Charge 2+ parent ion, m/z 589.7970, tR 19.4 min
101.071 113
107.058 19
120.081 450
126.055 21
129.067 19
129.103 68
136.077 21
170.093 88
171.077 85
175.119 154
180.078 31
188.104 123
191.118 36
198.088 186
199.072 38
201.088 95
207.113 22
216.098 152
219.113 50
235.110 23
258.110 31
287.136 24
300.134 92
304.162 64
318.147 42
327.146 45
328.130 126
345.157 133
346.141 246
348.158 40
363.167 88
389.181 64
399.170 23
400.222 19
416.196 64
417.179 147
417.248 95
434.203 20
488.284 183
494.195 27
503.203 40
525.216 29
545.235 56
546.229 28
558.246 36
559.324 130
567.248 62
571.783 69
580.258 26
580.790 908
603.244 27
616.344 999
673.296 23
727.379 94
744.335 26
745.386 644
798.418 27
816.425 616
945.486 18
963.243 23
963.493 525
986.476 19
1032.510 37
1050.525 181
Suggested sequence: QSFAEGAALER
Match confidence: firm, 99%
Calculated monoisotopic mass: 1177.5728 Da
Backbone bonds with an ion: 10 of 10
Protein: L-glutamate gamma-semialdehyde dehydrogenase (putA, Q725V6)
Protein positions: 438-448
Observed mass: 1177.579 Da
Residues whose order the peaks leave open: none
Ion assignments:
101.071  a1
120.081  imm F
129.067  internal-GA
175.119  y1
188.104  a2
191.118  internal-FA-CO
198.088  b2-H2O
199.072  b2-NH3
201.088  internal-AE
207.113  internal-SF-CO
216.098  b2
219.113  internal-FA
235.110  internal-SF
258.110  internal-AEG
287.136  y2-NH3
304.162  y2
345.157  b3-H2O
346.141  b3-NH3
348.158  internal-FAE
363.167  b3
400.222  y3-NH3
416.196  b4-H2O
417.179  b4-NH3
417.248  y3
434.203  b4
488.284  y4
545.235  b5-H2O
559.324  y5
580.790  precursor-H2O++
603.244  b6-NH3
616.344  y6
673.296  b7-H2O
727.379  y7-H2O
744.335  b8-H2O
745.386  y7
798.418  y8-H2O
816.425  y8
945.486  y9-H2O
963.493  y9
1032.510  y10-H2O
1050.525  y10

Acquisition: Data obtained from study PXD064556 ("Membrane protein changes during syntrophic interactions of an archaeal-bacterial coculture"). The study's record names Nitratidesulfovibrio vulgaris str. Hildenborough and Methanococcus maripaludis S2. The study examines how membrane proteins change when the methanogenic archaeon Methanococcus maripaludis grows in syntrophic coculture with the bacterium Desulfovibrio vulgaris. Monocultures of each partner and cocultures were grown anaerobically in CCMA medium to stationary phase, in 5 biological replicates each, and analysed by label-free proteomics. Sample details: material: whole cells; medium: CCMA medium, anaerobic, 37 °C; time: stationary phase. Digestion was done with trypsin. Fragmentation by HCD; spectra measured on Orbitrap Exploris 480.